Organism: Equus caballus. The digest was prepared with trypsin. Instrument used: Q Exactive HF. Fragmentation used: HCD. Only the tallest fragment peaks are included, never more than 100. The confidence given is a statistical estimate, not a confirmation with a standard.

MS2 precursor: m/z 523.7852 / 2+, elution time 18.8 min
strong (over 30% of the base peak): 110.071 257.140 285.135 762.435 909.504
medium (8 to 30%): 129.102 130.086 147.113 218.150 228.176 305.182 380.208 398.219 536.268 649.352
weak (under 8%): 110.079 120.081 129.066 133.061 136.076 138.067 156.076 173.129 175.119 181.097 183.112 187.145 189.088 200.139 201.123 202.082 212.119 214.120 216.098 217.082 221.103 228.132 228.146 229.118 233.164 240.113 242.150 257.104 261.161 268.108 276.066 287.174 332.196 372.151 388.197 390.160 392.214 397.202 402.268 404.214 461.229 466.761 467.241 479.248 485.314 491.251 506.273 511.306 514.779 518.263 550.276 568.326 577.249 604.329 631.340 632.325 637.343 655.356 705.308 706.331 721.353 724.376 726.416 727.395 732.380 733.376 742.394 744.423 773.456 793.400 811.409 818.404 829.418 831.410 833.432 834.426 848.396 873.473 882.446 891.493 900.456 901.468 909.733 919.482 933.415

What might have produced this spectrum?
HFLLGSSSAK, probability 99%

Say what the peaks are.
| m/z | ion |
|---|---|
| 147.113 | y1 |
| 218.150 | y2 |
| 305.182 | y3 |
| 392.214 | y4 |
| 479.248 | y5 |
| 536.268 | y6 |
| 649.352 | y7 |
| 762.435 | y8 |
| 909.504 | y9 |
| 285.135 | b2 |
| 398.219 | b3 |
| 511.306 | b4 |
| 568.326 | b5 |
| 655.356 | b6 |
| 742.394 | b7 |
| 829.418 | b8 |
| 900.456 | b9 |
| 129.102 | y1-H2O |
| 130.086 | y1-NH3 |
| 200.139 | y2-H2O |
| 201.123 | y2-NH3 |
| 287.174 | y3-H2O |
| 518.263 | y6-H2O |
| 631.340 | y7-H2O |
| 632.325 | y7-NH3 |
| 744.423 | y8-H2O |
| 891.493 | y9-H2O |
| 380.208 | b3-H2O |
| 637.343 | b6-H2O |
| 724.376 | b7-H2O |
| 811.409 | b8-H2O |
| 882.446 | b9-H2O |
| 257.140 | a2 |
| 514.779 | p-H2O^2 |
| 233.164 | internal FL-CO |
| 261.161 | internal FL |
| 110.071 | immonium H |
| 120.081 | immonium F |
Probably co-isolated: GGVTEISAADK/2 at m/z 524.27, with b3 214.120, y4 404.214, y6 604.329, y7 733.376, y8 834.426